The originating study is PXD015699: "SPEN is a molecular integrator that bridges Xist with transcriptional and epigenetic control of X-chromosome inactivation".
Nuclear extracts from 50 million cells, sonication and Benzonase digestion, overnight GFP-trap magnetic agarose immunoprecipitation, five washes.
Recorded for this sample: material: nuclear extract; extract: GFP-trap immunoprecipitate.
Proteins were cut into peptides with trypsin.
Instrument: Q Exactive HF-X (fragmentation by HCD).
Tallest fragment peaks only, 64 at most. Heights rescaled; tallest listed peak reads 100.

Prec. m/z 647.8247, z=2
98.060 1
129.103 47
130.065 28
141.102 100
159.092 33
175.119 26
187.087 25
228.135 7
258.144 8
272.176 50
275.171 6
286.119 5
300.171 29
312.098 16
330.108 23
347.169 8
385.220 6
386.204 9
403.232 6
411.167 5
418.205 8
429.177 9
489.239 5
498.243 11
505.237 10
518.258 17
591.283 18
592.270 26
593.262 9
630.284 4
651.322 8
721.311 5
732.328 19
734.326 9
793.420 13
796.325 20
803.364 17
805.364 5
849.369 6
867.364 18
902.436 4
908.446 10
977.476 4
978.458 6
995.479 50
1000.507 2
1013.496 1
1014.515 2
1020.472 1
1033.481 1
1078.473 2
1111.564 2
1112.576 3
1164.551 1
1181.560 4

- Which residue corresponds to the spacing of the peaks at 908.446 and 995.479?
  It works out to 87.033, which fits serine (S) (residue mass 87.032).

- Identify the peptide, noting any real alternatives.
  LWSDFKDQQK, probability 99%

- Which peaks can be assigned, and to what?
  129.103 is y1-H2O, 159.092 is imm W, 258.144 is y2-NH3, 272.176 is a2, 275.171 is y2, 300.171 is b2, 385.220 is y3-H2O, 386.204 is y3-NH3, 403.232 is y3, 489.239 is y8-H2O^2, 498.243 is y8^2, 518.258 is y4, 591.283 is y9^2, 793.420 is y6, 908.446 is y7, 977.476 is y8-H2O, 978.458 is y8-NH3, 995.479 is y8, 1020.472 is b8, 1181.560 is y9

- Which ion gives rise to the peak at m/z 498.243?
  The ion y8^2 gives the peak at m/z 498.243; it corresponds to the last 8 residues (SDFKDQQK), charge 2+.

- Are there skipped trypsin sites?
  1, after K6.

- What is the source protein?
  Probable ATP-dependent RNA helicase DDX46 (Ddx46, Q569Z5), residues 752 to 761.